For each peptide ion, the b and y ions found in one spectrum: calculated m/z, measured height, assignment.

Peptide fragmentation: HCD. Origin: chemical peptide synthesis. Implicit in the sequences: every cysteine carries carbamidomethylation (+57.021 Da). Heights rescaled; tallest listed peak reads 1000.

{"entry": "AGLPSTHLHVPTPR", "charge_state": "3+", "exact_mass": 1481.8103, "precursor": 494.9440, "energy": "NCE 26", "m_z": [129.066, 235.640, 242.150, 457.746, 470.272, 478.775, 507.280, 529.299, 569.341, 572.815, 621.341, 677.883, 706.399, 819.484], "rel": [10, 30, 60, 40, 200, 20, 20, 30, 40, 70, 1000, 20, 90, 10], "assignment": ["b2+", "y4++", "b3+", "b9++", "y4+", "y8++", "b10++", "y9++", "y5+", "y10++", "y11++", "y12++", "y6+", "y7+"]}

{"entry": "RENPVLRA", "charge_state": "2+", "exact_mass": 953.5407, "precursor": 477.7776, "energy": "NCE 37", "m_z": [246.156, 249.127, 286.151, 400.194, 433.254, 497.247, 555.361, 596.315, 669.404, 709.399, 798.447], "rel": [160, 90, 180, 1000, 190, 110, 600, 780, 470, 530, 320], "assignment": ["y2+", "b4++", "b2+", "b3+", "b7++", "b4+", "y5+", "b5+", "y6+", "b6+", "y7+"]}

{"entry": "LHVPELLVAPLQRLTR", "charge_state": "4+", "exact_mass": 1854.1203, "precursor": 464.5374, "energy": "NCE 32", "m_z": [175.119, 251.150, 276.167, 295.187, 350.219, 393.751, 401.745, 442.277, 477.796, 527.330, 576.314, 583.872, 640.414, 689.398, 802.482], "rel": [50, 110, 10, 50, 280, 30, 10, 440, 550, 1000, 150, 300, 50, 250, 100], "assignment": ["y1+", "b2+", "y2+", "y7+++", "b3+", "y6++", "b7++", "y7++", "y8++", "y9++", "b5+", "y10++", "y11++", "b6+", "b7+"]}

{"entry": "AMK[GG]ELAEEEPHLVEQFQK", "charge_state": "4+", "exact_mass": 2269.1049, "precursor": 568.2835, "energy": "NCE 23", "m_z": [147.113, 203.085, 223.115, 287.636, 344.178, 379.697, 422.240, 444.218, 445.223, 504.916, 508.740, 514.780, 528.595, 550.298, 563.306, 566.290, 574.265, 609.304, 627.828, 679.341, 687.349, 690.016, 692.349, 733.697, 756.870, 758.387, 778.409, 792.389, 848.931, 887.429, 891.493, 913.452, 1016.472, 1125.605], "rel": [30, 100, 10, 20, 110, 130, 30, 60, 50, 40, 10, 30, 130, 40, 430, 50, 180, 10, 110, 70, 280, 710, 610, 140, 1000, 180, 60, 830, 80, 30, 30, 20, 10, 40], "assignment": ["y1+", "b2+", "b3++", "b4++", "b5++", "b6++", "y3+", "b7++", "b3+", "y12+++", "b8++", "y8++", "y13+++", "y4+", "y9++", "y14+++", "b4+", "y15+++", "y10++", "y5+", "b5+", "y16+++", "y11++", "y17+++", "y12++", "b6+", "y6+", "y13++", "y14++", "b7+", "y7+", "y15++", "b8+", "y9+"]}

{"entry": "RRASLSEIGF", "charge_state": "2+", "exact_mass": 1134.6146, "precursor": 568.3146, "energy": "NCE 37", "m_z": [166.086, 223.108, 292.685, 313.210, 336.192, 400.722, 457.264, 485.775, 584.363, 671.395, 800.437, 913.521, 970.543, 979.521], "rel": [260, 210, 10, 20, 80, 1000, 120, 170, 10, 20, 130, 10, 20, 10], "assignment": ["y1+", "y2+", "b5++", "b2+", "y3+", "b7++", "b8++", "b9++", "b5+", "b6+", "b7+", "b8+", "b9+", "y9+"]}

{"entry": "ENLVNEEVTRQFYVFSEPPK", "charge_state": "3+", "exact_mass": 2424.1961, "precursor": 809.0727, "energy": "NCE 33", "m_z": [147.113, 244.093, 244.166, 341.218, 357.177, 470.261, 557.293, 699.364, 704.361, 749.888, 799.422, 803.430, 863.944, 928.465, 966.493, 985.486, 1035.021, 1091.563], "rel": [50, 370, 230, 1000, 160, 20, 60, 20, 100, 30, 40, 60, 70, 50, 50, 300, 160, 60], "assignment": ["y1+", "b2+", "y2+", "y3+", "b3+", "y4+", "y5+", "y11++", "y6+", "y12++", "y13++", "y7+", "y14++", "y15++", "y8+", "y16++", "y17++", "y18++"]}

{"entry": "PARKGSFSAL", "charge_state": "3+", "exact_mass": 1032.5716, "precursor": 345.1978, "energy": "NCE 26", "m_z": [132.102, 169.097, 203.139, 290.171, 299.177, 325.198, 372.711, 416.227, 451.746, 453.293, 510.315, 597.347, 744.415, 831.447], "rel": [1000, 50, 100, 20, 40, 50, 140, 470, 940, 20, 40, 90, 80, 20], "assignment": ["y1+", "b2+", "y2+", "y3+", "b6++", "b3+", "b7++", "b8++", "b9++", "b4+", "b5+", "b6+", "b7+", "b8+"]}

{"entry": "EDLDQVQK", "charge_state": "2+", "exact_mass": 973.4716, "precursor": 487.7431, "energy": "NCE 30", "m_z": [147.113, 245.077, 275.171, 365.708, 374.240, 423.222, 502.298, 617.325, 730.409, 845.436], "rel": [460, 230, 300, 90, 290, 20, 330, 1000, 440, 140], "assignment": ["y1+", "b2+", "y2+", "y6++", "y3+", "y7++", "y4+", "y5+", "y6+", "y7+"]}

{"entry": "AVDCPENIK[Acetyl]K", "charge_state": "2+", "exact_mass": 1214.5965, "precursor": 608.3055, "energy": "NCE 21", "m_z": [147.113, 171.113, 286.140, 317.218, 385.724, 430.302, 446.170, 465.739, 523.253, 544.345, 572.787, 672.266, 673.388, 770.441, 786.309, 899.393, 930.471, 1045.498, 1069.498], "rel": [160, 310, 190, 130, 70, 40, 230, 250, 560, 70, 90, 30, 40, 1000, 10, 70, 210, 650, 120], "assignment": ["y1+", "b2+", "b3+", "y2+", "y6++", "y3+", "b4+", "y7++", "y8++", "y4+", "y9++", "b6+", "y5+", "y6+", "b7+", "b8+", "y7+", "y8+", "b9+"]}

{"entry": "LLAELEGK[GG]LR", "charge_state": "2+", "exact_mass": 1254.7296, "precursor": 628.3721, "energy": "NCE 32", "m_z": [175.119, 227.175, 288.203, 298.213, 415.248, 427.255, 515.288, 530.341, 571.830, 587.362, 716.405, 829.489, 958.532, 1029.569, 1142.653], "rel": [90, 390, 60, 140, 50, 130, 70, 70, 40, 420, 590, 480, 330, 1000, 70], "assignment": ["y1+", "b2+", "y2+", "b3+", "y6++", "b4+", "y8++", "y3+", "y9++", "y4+", "y5+", "y6+", "y7+", "y8+", "y9+"]}

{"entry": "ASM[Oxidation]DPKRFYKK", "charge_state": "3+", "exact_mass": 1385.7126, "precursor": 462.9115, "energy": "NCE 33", "m_z": [147.113, 159.076, 275.208, 421.139, 438.271, 483.798, 541.311, 614.829, 620.811, 658.345, 741.441, 869.536, 966.588, 1081.615], "rel": [220, 130, 50, 40, 20, 1000, 180, 230, 20, 320, 40, 30, 130, 20], "assignment": ["y1+", "b2+", "y2+", "b4+", "y3+", "y7++", "y8++", "y9++", "b10++", "y10++", "y5+", "y6+", "y7+", "y8+"]}